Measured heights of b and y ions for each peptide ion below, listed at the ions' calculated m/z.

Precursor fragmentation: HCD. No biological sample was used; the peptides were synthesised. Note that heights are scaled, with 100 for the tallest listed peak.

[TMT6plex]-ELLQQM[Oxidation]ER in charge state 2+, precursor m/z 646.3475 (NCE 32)
175.119 : 100% "y1"
304.162 : 18% "y2"
359.213 : 77% "b1"
451.197 : 6% "y3"
472.297 : 57% "b2"
585.381 : 86% "b3"
707.314 : 16% "y5"
713.440 : 82% "b4"
820.398 : 22% "y6"
841.498 : 55% "b5"
933.482 : 30% "y7"
988.534 : 10% "b6"
1117.576 : 27% "b7"

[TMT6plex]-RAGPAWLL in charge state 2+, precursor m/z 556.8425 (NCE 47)
132.102 : 17% "y1"
245.186 : 14% "y2"
306.195 : 44% "b4(2+)"
341.714 : 70% "b5(2+)"
386.271 : 30% "b1"
434.753 : 29% "b6(2+)"
457.308 : 7% "b2"
491.295 : 5% "b7(2+)"
514.330 : 11% "b3"
611.383 : 32% "b4"
682.420 : 100% "b5"
868.499 : 18% "b6"

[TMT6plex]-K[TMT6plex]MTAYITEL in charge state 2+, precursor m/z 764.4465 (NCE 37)
132.102 : 2% "y1"
261.145 : 1% "y2"
362.192 : 3% "y3"
445.780 : 56% "b4(2+)"
527.312 : 100% "b5(2+)"
583.854 : 39% "b6(2+)"
587.428 : 6% "b1"
634.378 : 20% "b7(2+)"
698.899 : 7% "b8(2+)"
718.469 : 3% "b2"
819.516 : 4% "b3"
890.553 : 12% "b4"
1053.617 : 15% "b5"
1166.701 : 4% "b6"

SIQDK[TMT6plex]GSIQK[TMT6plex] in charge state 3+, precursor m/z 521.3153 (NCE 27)
201.123 : 18% "b2"
252.671 : 8% "y2(2+)"
309.213 : 7% "y3(2+)"
329.182 : 11% "b3"
376.276 : 31% "y1"
401.237 : 11% "b5(2+)"
429.748 : 7% "b6(2+)"
444.209 : 3% "b4"
473.264 : 16% "b7(2+)"
504.334 : 100% "y2"
529.806 : 7% "b8(2+)"
559.869 : 24% "y6(2+)"
593.835 : 3% "b9(2+)"
617.382 : 58% "y7(2+)"
681.411 : 71% "y8(2+)"
704.450 : 14% "y4"
761.472 : 33% "y5"
801.467 : 4% "b5"
858.488 : 5% "b6"
945.520 : 6% "b7"

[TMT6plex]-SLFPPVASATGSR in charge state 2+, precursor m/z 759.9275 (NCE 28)
175.119 : 6% "y1"
317.202 : 21% "b1"
319.172 : 2% "y3"
430.286 : 42% "b2"
471.754 : 12% "y10(2+)"
491.257 : 2% "y5"
577.355 : 100% "b3"
649.326 : 4% "y7"
674.407 : 5% "b4"
845.448 : 10% "y9"
870.529 : 5% "b6"
941.566 : 4% "b7"
942.500 : 89% "y10"
1028.598 : 2% "b8"
1089.569 : 20% "y11"
1202.653 : 6% "y12"
1344.736 : 2% "b12"

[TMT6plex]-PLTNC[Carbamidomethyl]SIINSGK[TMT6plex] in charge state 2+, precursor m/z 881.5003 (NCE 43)
327.223 : 15% "b1"
376.276 : 39% "y1"
433.297 : 54% "y2"
440.307 : 100% "b2"
520.329 : 58% "y3"
541.355 : 51% "b3"
634.372 : 72% "y4"
655.398 : 39% "b4"
747.456 : 50% "y5"
815.428 : 40% "b5"
860.540 : 12% "y6"
902.460 : 70% "b6"
947.572 : 16% "y7"
1015.544 : 36% "b7"
1107.603 : 7% "y8"
1128.628 : 15% "b8"
1221.646 : 9% "y9"
1242.671 : 12% "b9"
1322.694 : 8% "y10"

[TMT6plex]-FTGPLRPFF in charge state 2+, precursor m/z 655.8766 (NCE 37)
166.086 : 4% "y1"
313.155 : 21% "y2"
377.239 : 48% "b1"
410.207 : 37% "y3"
451.276 : 100% "b6(2+)"
478.286 : 30% "b2"
499.803 : 7% "b7(2+)"
535.308 : 95% "b3"
566.309 : 8% "y4"
573.337 : 18% "b8(2+)"
632.361 : 7% "b4"
745.445 : 45% "b5"
776.445 : 16% "y6"
833.467 : 39% "y7"
901.546 : 8% "b6"
934.515 : 68% "y8"

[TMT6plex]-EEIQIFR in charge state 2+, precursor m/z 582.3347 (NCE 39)
175.119 : 76% "y1"
322.187 : 11% "y2"
359.213 : 19% "b1"
435.271 : 7% "y3"
488.255 : 58% "b2"
563.330 : 8% "y4"
601.339 : 62% "b3"
676.414 : 23% "y5"
729.398 : 100% "b4"
805.457 : 19% "y6"
842.482 : 31% "b5"
989.551 : 12% "b6"

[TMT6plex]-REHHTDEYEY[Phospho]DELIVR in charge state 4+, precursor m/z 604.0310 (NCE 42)
175.119 : 54% "y1"
258.161 : 2% "b2(2+)"
274.187 : 32% "y2"
326.690 : 3% "b3(2+)"
335.840 : 11% "b6(3+)"
378.854 : 4% "b7(3+)"
386.271 : 6% "b1"
387.271 : 46% "y3"
395.220 : 11% "b4(2+)"
445.743 : 4% "b5(2+)"
500.355 : 30% "y4"
503.257 : 100% "b6(2+)"
515.314 : 5% "b2"
567.778 : 57% "b7(2+)"
629.398 : 16% "y5"
649.310 : 17% "b8(2+)"
652.373 : 7% "b3"
713.831 : 19% "b9(2+)"
744.425 : 18% "y6"
892.859 : 7% "b11(2+)"
987.455 : 9% "y7"

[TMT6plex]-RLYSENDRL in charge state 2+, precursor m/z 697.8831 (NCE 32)
288.203 : 100% "y2"
386.271 : 24% "b1"
403.230 : 7% "y3"
499.355 : 5% "b2"
517.273 : 22% "y4"
554.285 : 25% "b7(2+)"
632.336 : 82% "b8(2+)"
733.348 : 4% "y6"
878.493 : 18% "b5"
896.411 : 9% "y7"
992.536 : 5% "b6"
1009.495 : 20% "y8"
1107.563 : 65% "b7"

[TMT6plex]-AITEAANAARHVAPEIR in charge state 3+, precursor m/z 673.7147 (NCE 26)
175.119 : 55% "y1"
288.203 : 100% "y2"
301.207 : 27% "b1"
414.291 : 9% "b2"
514.298 : 9% "y4"
585.336 : 9% "y5"
599.841 : 18% "b10(2+)"
644.382 : 18% "b4"
668.370 : 55% "b11(2+)"
684.404 : 9% "y6"
688.381 : 18% "y13(2+)"
715.419 : 9% "b5"
717.904 : 18% "b12(2+)"
753.423 : 27% "b13(2+)"
803.426 : 18% "y15(2+)"
821.463 : 18% "y7"
859.968 : 9% "y16(2+)"
866.471 : 73% "b15(2+)"
900.499 : 18% "b7"
923.013 : 18% "b16(2+)"

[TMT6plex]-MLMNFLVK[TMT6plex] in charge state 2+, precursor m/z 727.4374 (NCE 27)
361.211 : 67% "b1"
376.276 : 100% "y1"
474.295 : 56% "b2"
475.344 : 38% "y2"
588.428 : 37% "y3"
605.335 : 39% "b3"
735.497 : 29% "y4"
849.540 : 28% "y5"
866.447 : 25% "b5"
979.531 : 29% "b6"
980.580 : 39% "y6"
1078.599 : 32% "b7"
1093.664 : 27% "y7"

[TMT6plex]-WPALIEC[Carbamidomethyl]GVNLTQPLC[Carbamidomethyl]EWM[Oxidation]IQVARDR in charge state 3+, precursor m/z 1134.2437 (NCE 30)
175.119 : 26% "y1"
416.250 : 100% "b1"
584.339 : 5% "b3"
595.809 : 5% "y9(2+)"
697.423 : 11% "b4"
810.508 : 11% "b5"
845.414 : 5% "y13(2+)"
939.550 : 16% "b6"
1099.581 : 5% "b7"
1231.590 : 11% "y20(2+)"
1255.671 : 11% "b9"
1493.241 : 32% "y25(2+)"
1613.806 : 5% "b25(2+)"